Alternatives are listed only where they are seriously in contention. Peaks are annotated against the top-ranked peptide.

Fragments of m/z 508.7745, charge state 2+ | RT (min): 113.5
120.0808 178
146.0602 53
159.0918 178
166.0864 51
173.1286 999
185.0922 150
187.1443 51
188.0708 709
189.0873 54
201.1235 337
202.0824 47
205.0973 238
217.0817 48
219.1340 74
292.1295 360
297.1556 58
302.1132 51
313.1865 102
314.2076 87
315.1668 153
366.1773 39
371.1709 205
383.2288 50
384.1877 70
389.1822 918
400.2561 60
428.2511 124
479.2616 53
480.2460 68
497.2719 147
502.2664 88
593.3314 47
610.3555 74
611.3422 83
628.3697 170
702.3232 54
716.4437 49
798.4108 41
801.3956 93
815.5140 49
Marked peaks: imm(W) 159.0918; a2 173.1286; int(PS) 185.0922; b2 201.1235; int(SN) 202.0824; y1 205.0973; y2 292.1295; int(ISN-H2O) 297.1556; b3 314.2076; int(ISN) 315.1668; y3-H2O 371.1709; b4-H2O 383.2288; y3 389.1822; int(IISN) 428.2511; b5-H2O 497.2719; y4 502.2664; b6-H2O 610.3555; b6-NH3 611.3422; b6 628.3697; y7-H2O 798.4108
First choice: SIISNLPSW
Assignment confidence: 99%
Modified residues: none
Calculated monoisotopic mass: 1015.5338 Da
Explained intensity: 70%
Bond coverage: 6 of 8
Organism: Homo sapiens
Observed mass: 1015.534 Da
Order not shown by the fragments: S1-I2, S4-N5

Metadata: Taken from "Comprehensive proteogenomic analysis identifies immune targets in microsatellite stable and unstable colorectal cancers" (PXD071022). Taxon: Homo sapiens. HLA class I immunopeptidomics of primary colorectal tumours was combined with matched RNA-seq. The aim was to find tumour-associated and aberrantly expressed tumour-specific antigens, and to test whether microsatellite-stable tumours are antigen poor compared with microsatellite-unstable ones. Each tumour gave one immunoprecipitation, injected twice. Recorded for this sample: material: primary tumor tissue (large intestine); clinical group: colorectal adenocarcinoma; extract: HLA class I peptides (W6/32 immunoprecipitation). The spectra come from peptides that were not subjected to protease digestion. MS instrument: Orbitrap Ascend.